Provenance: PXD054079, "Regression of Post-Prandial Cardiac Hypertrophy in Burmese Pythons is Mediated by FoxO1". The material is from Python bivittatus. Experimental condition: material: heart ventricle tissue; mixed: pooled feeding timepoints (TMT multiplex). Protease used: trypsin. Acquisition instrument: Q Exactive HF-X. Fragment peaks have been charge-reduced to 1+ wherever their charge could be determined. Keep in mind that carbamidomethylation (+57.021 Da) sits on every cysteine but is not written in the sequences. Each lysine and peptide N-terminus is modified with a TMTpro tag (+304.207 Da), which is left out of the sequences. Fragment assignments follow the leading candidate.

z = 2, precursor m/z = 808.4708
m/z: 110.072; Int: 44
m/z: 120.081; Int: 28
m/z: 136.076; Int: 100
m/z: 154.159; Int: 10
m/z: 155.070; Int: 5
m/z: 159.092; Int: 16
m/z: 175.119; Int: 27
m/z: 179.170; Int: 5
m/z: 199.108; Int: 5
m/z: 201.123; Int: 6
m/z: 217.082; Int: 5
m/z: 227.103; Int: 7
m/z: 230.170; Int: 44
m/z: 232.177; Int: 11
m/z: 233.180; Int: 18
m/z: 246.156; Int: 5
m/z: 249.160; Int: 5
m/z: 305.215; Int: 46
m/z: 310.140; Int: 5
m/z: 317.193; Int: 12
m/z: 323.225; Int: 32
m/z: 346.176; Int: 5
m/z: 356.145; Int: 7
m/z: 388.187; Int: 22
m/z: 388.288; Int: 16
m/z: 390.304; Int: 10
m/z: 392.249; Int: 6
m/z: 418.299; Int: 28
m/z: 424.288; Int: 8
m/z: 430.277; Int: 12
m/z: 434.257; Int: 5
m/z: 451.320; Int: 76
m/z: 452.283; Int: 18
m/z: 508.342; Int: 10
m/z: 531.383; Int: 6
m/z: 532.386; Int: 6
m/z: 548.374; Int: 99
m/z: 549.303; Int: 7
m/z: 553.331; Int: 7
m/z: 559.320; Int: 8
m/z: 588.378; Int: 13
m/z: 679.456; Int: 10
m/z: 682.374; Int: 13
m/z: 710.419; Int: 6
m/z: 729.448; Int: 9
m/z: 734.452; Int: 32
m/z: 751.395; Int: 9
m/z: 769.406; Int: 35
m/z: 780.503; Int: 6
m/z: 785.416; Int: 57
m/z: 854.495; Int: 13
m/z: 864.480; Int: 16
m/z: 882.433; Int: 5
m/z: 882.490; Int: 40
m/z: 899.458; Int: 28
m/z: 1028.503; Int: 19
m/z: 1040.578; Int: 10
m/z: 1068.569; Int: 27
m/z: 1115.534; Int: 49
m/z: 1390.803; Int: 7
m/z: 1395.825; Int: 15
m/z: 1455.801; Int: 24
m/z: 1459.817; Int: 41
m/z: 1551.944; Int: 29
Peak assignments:
y1: 451.320
y2: 548.374
y3: 734.452
b1: 452.283
b2: 553.331
b3: 682.374
b4: 769.406
b5: 882.490
b6: 1068.569
b4-H2O: 751.395
b5-H2O: 864.480
a1: 424.288
a5: 854.495
a6: 1040.578
Imm-F: 120.081
Imm-W: 159.092
cleaved tag: 305.215
Putative peptide: FTESIWPK
How sure: confident, 99%
Modified residues: only the fixed ones
Chemical formula: C65[13C]14H120N12[15N]4O19
Explained intensity: 38%
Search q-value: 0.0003